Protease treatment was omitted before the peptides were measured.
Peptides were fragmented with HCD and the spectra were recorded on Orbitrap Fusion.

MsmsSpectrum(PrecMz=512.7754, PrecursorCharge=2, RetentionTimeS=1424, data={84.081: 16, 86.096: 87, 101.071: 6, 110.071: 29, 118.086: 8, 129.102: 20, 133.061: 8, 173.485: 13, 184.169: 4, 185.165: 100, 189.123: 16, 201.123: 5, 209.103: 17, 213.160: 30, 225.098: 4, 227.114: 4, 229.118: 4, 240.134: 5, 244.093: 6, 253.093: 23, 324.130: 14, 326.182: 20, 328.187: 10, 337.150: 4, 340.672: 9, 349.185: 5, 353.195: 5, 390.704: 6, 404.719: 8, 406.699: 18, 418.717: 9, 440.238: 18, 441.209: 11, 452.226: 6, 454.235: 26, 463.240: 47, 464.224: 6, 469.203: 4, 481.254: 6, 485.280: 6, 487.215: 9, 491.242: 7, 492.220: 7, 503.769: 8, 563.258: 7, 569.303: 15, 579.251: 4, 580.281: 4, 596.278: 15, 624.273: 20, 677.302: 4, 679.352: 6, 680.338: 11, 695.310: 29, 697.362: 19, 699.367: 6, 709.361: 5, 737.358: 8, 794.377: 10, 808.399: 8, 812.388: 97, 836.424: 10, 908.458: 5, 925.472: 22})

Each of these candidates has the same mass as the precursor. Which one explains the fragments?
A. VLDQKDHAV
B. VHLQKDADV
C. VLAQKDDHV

Answer A: VLDQKDHAV.

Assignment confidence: 99%
Peak assignments: 84.081 (imm(K-NH3)) | 86.096 (imm(L/I)) | 101.071 (imm(Q)) | 110.071 (imm(H)) | 118.086 (y1) | 185.165 (a2) | 189.123 (y2) | 201.123 (int. LD-CO) | 209.103 (int. HA) | 213.160 (b2) | 225.098 (int. DH-CO) | 229.118 (int. LD) | 244.093 (int. DQ) | 253.093 (int. DH) | 324.130 (int. DHA) | 326.182 (y3) | 328.187 (b3) | 340.672 (y6-NH3^2) | 349.185 (y6^2) | 406.699 (y7^2) | 418.717 (b7^2) | 441.209 (y4) | 452.226 (int. KDHA) | 454.235 (b8^2) | 463.240 (y8^2) | 487.215 (int. DQKD) | 503.769 (precursor-H2O^2) | 569.303 (y5) | 679.352 (y6-H2O) | 680.338 (y6-NH3) | 697.362 (y6) | 699.367 (b6) | 794.377 (y7-H2O) | 812.388 (y7) | 836.424 (b7) | 925.472 (y8)